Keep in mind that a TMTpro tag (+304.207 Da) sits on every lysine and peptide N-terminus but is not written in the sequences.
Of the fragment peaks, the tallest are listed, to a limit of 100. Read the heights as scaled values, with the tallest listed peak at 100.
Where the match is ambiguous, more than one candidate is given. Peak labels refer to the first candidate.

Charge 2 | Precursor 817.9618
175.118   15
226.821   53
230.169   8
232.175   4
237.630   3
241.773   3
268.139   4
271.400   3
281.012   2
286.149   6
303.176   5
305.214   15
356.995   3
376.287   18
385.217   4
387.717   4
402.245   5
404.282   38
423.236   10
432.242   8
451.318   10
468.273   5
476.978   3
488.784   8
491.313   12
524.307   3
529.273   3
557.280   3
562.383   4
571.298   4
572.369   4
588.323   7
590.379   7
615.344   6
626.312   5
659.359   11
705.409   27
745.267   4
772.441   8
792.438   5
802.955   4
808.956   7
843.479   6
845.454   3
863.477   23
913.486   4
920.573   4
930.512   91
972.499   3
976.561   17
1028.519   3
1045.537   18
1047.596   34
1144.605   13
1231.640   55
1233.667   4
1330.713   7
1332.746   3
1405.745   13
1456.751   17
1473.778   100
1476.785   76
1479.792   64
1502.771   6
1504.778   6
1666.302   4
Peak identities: 930.51 = y8, 1231.64 = y11, 404.28 = b1, 1047.60 = b8, 705.41 = b4, 863.48 = b6, 1045.54 = y9, 376.29 = a1, 976.56 = b7, 305.21 = intact tag, 175.12 = y1, 1144.61 = y10, 491.31 = b2, 659.36 = y5, 772.44 = y6, 590.38 = b3, 588.32 = y4, 808.96 = p-H2O^2, 843.48 = y7, 286.15 = y2-NH3, 303.18 = y2, 402.25 = y3, 792.44 = b5, 571.30 = y4-NH3, 913.49 = y8-NH3, 572.37 = b3-H2O, 1233.67 = b9, 385.22 = y3-NH3, 562.38 = a3, 1332.75 = b10, 1028.52 = y9-NH3
Match: VSVDSALAWVQR
Confidence: high, 99%
Mods: only the fixed ones; Theoretical neutral mass: 1633.9112 Da; Bonds covered: 11 of 11; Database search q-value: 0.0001; Neutral mass: 1633.909 Da

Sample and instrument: Enzyme: trypsin. Instrument = Orbitrap Fusion Lumos.